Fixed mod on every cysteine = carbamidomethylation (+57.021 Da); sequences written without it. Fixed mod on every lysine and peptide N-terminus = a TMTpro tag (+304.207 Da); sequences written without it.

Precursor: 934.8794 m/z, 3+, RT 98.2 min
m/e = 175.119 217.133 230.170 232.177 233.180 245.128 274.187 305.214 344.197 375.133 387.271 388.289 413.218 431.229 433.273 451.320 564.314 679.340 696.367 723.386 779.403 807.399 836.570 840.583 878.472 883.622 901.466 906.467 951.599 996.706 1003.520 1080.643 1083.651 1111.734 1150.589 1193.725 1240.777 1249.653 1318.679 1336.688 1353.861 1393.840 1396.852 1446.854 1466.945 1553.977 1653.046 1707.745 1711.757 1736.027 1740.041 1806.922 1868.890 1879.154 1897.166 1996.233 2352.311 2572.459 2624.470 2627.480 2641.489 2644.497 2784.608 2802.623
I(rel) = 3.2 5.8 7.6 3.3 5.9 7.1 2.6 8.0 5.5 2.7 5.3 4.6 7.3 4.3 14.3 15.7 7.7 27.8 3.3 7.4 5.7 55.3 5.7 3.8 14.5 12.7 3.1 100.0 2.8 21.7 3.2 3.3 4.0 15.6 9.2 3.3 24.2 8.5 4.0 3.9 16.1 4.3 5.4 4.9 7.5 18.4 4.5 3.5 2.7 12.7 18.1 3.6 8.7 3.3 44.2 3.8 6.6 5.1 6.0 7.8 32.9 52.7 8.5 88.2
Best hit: QMDQVPFVSLIEDLKK, very strong
Modified residues: only the fixed ones
Molecular formula: C109[13C]21H215N23[15N]6O35S
Precursor error: -0.7 ppm
Intensity explained: 70%
Bond coverage: 15 of 15
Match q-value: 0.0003
Protein: Kinectin 1 (Ktn1, A0A8I6A4W2)
Position in protein: 788-803
Species: Rattus norvegicus
Observed mass: 2801.616 Da
Assigned peaks: 217.133 [internal PF-CO], 245.128 [internal PF], 305.214 [intact tag], 344.197 [internal VPF], 375.133 [internal MDQ], 431.229 [internal PFVS], 433.273 [b1], 451.320 [y1], 564.314 [b2], 679.340 [b3], 779.403 [a4], 807.399 [b4], 878.472 [a5], 883.622 [y2], 906.467 [b5], 996.706 [y3], 1003.520 [b6], 1111.734 [y4], 1150.589 [b7], 1240.777 [y5], 1249.653 [b8], 1318.679 [b9-H2O], 1336.688 [b9], 1353.861 [y6], 1466.945 [y7], 1553.977 [y8], 1653.046 [y9], 1806.922 [b13], 1879.154 [y11-H2O], 1897.166 [y11], 1996.233 [y12], 2352.311 [b15], 2802.623 [precursor]

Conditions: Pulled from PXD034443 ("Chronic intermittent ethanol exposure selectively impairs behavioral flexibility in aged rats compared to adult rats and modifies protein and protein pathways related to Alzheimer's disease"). Sample origin: Rattus norvegicus. Sample conditions: material: hippocampus; time: aged (70 weeks old at start); tmt mix: ethanol gavage and water gavage rats; fraction: 13. Digestion enzyme: trypsin. Source instrument: Q Exactive HF.